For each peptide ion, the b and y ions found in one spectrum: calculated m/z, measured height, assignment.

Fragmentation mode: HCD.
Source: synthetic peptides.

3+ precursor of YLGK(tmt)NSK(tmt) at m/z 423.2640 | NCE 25
    277.155=80 "b2"
    334.176=20 "b3"
    346.221=40 "b4²⁺"
    376.276=140 "y1"
    403.242=10 "b5²⁺"
    463.308=80 "y2"
    467.808=40 "y4²⁺"
    496.319=999 "y5²⁺"
    552.861=110 "y6²⁺"
    577.351=120 "y3"

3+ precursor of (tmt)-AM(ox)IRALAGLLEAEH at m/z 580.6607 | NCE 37
    156.077=999 "y1"
    285.119=70 "y2"
    301.207=20 "b1"
    356.156=80 "y3"
    359.218=20 "b4²⁺"
    448.243=20 "b2"
    485.199=20 "y4"
    515.307=40 "b8²⁺"
    571.849=190 "b9²⁺"
    598.283=10 "y5"
    628.392=150 "b10²⁺"
    692.913=320 "b11²⁺"
    728.431=140 "b12²⁺"
    768.389=10 "y7"
    792.953=120 "b13²⁺"
    839.426=10 "y8"

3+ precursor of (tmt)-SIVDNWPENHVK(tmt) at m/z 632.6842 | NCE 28
    306.705=213 "y3²⁺"
    317.202=27 "b1"
    363.727=253 "y4²⁺"
    376.276=546 "y1"
    430.286=80 "b2"
    475.344=533 "y2"
    476.774=999 "y6²⁺"
    529.355=107 "b3"
    569.814=120 "y7²⁺"
    612.403=266 "y3"
    626.835=213 "y8²⁺"
    644.382=426 "b4"
    711.354=240 "b10²⁺"
    726.446=160 "y4"
    758.425=679 "b5"
    760.888=107 "b11²⁺"
    855.489=107 "y5"
    944.504=480 "b6"
    952.541=306 "y6"
    1170.599=67 "b8"
    1284.642=80 "b9"

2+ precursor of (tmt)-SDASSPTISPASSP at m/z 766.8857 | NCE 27
    116.071=150 "y1"
    203.103=210 "y2"
    458.225=380 "y5"
    545.257=170 "y6"
    590.298=40 "b4"
    677.330=290 "b5"
    875.431=230 "b7"
    988.515=749 "b8"
    1075.547=999 "b9"
    1243.637=120 "b11"
    1330.669=100 "b12"